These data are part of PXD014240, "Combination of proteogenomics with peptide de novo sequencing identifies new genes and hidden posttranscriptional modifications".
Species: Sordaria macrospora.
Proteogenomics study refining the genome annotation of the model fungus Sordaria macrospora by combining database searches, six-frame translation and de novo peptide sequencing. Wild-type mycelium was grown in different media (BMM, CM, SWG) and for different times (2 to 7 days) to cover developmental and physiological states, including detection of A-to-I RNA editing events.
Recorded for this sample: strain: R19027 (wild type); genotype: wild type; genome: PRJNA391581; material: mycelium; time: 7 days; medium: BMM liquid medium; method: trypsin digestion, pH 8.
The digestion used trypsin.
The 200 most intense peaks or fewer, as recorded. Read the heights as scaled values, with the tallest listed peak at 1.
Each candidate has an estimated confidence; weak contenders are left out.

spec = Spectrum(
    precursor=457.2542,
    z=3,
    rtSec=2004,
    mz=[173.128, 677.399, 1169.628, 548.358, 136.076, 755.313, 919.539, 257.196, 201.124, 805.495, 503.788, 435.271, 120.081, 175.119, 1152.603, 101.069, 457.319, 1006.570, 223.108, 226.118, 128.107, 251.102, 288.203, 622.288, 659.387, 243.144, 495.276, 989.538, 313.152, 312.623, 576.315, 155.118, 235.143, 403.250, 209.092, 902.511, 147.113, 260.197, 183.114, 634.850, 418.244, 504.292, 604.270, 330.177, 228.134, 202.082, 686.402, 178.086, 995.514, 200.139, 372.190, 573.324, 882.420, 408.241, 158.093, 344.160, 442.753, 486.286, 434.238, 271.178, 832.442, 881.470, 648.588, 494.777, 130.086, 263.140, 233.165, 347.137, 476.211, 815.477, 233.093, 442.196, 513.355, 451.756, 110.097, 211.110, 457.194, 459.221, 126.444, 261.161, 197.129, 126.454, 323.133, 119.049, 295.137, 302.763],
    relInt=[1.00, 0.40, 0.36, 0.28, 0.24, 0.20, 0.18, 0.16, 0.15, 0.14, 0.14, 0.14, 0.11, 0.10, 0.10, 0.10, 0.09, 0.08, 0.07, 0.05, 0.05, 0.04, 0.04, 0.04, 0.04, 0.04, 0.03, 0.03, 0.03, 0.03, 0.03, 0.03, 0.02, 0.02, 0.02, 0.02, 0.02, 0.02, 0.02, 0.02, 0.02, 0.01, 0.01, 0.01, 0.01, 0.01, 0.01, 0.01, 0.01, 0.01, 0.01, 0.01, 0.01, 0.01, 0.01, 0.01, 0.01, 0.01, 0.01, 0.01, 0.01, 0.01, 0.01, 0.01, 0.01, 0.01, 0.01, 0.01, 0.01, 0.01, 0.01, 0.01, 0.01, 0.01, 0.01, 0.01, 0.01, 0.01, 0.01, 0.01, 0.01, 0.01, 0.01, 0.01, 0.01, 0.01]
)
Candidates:
- TVYSNKEIFLR (0.99)
Formula: C63H100N16O18 | Error: +0.5 ppm | Matched intensity: 78% | Bond coverage: 10 of 10 | Observed mass: 1368.741 Da | Peptide ends: one end was not made by the enzyme
Ions assigned: imm(F) (120.081), imm(Y) (136.076), y1-NH3 (158.093), a2 (173.128), y1 (175.119), b2-H2O (183.114), b2 (201.124), internal SN (202.082), internal YS-CO (223.108), internal YS-H2O (233.093), internal IF-CO (233.165), internal VY-CO (235.143), internal NK (243.144), internal YS (251.102), internal IF (261.161), internal VY (263.140), y2-NH3 (271.178), y2 (288.203), internal SNK (330.177), internal NKE (372.190), y6++ (403.250), y3-NH3 (418.244), y3 (435.271), y7-NH3++ (451.756), internal SNKE (459.221), y8-NH3++ (495.276), y8++ (503.788), y8++ iso1 (504.292), y4 (548.358), y9-H2O++ (576.315), y10++ (634.850), y5-H2O (659.387), y5 (677.399), y6 (805.495), y7-NH3 (902.511), y7 (919.539), y8-NH3 (989.538), y8 (1006.570), y9-NH3 (1152.603), y9 (1169.628)